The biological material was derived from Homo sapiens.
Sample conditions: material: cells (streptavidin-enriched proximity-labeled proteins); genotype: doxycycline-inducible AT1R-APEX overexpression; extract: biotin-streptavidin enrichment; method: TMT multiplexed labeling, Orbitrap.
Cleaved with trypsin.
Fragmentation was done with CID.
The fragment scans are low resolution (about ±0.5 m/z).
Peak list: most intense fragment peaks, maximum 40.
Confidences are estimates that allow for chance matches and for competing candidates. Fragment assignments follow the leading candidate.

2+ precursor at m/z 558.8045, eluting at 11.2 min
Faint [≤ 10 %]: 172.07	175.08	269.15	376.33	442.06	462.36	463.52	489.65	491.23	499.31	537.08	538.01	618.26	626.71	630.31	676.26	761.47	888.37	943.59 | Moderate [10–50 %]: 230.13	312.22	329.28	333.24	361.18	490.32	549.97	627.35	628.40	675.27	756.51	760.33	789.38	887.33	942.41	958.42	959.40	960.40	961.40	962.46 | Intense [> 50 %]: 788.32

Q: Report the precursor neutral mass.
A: Neutral mass: 1115.594 Da; formula: (m/z − 1.00728) × 2.

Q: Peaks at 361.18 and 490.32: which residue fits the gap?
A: That is a gap of 129.14, so it matches glutamate (E) (residue mass 129.04).

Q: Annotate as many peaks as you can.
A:
| m/z | ion |
|---|---|
| 788.32 | b6 |
| 627.35 | y7 |
| 490.32 | b2 |
| 549.97 | precursor-H2O²⁺ |
| 312.22 | y3-NH3 |
| 675.27 | b5 |
| 756.51 | y8 |
| 760.33 | a6 |
| 329.28 | y3 |
| 789.38 | b6 13C |
| 361.18 | b1 |
| 942.41 | b8 |
| 628.40 | y7 13C |
| 333.24 | a1 |
| 462.36 | a2 |
| 943.59 | b8 13C |
| 175.08 | y1 |
| 618.26 | b4 |
| 491.23 | b2 13C |
| 676.26 | b5 13C |
| 442.06 | y4 |
| 499.31 | y5 |

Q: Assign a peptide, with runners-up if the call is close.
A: (tmt)-MEAGGIPGR
Chance of being right: 0.99
Competing matches: -